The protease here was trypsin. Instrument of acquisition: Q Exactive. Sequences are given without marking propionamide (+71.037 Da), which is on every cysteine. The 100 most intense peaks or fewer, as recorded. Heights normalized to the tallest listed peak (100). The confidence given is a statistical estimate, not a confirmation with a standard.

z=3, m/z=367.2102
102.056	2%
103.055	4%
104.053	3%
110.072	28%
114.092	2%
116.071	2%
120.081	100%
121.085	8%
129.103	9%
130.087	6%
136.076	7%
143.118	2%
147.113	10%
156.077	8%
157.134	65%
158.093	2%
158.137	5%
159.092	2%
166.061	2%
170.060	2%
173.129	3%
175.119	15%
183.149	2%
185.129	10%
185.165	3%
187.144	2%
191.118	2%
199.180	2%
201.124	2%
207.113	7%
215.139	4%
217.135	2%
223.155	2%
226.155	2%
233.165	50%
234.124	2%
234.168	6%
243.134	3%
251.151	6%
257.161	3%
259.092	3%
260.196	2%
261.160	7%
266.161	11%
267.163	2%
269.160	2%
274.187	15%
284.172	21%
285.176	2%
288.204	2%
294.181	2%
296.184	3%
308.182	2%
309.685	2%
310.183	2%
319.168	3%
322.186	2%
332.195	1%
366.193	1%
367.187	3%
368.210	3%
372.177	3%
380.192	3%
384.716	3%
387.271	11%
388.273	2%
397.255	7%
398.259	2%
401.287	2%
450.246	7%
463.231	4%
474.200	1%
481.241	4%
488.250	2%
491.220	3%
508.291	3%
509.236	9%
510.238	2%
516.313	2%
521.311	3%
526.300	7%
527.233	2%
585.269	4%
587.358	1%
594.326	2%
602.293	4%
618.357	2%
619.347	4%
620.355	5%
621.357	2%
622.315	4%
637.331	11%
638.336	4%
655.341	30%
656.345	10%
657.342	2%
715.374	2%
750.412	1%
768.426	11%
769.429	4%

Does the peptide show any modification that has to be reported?
No.

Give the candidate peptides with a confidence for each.
AIFIEELHK
Certainty: almost certain, 99%
Other contenders: nothing close

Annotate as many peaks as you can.
y1 at 147.11; y2 at 284.17; y3 at 397.26; y4 at 526.30; y5 at 655.34; y6 at 768.43; y6 2+ at 384.72; b2 at 185.13; b3 at 332.20; y1-H2O at 129.10; y1-NH3 at 130.09; y2-H2O at 266.16; y4-H2O at 508.29; y5-H2O at 637.33; y5-H2O 2+ at 319.17; y6-H2O at 750.41; a2 at 157.13; internal-IE-CO at 215.14; internal-LH-CO at 223.16; internal-IF-CO at 233.17; internal-IE at 243.13; internal-LH at 251.15; internal-EE at 259.09; internal-IF at 261.16; internal-IEE at 372.18; internal-ELH at 380.19; internal-EELH at 509.24; Imm-E at 102.06; Imm-H at 110.07; Imm-F at 120.08; Imm-F M+1 at 121.09; a2 M+1 at 158.14; internal-IF-CO M+1 at 234.17; y2-H2O M+1 at 267.16; y2 M+1 at 285.18; y3 M+1 at 398.26; internal-EELH M+1 at 510.24; y5-H2O M+1 at 638.34; y5 M+1 at 656.35; y5 M+2 at 657.34; y6 M+1 at 769.43

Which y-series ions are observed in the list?
y1, y2, y3, y4, y5 and y6.

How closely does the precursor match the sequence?
The calculated m/z comes out at 367.2097, for an error of +1.3 ppm.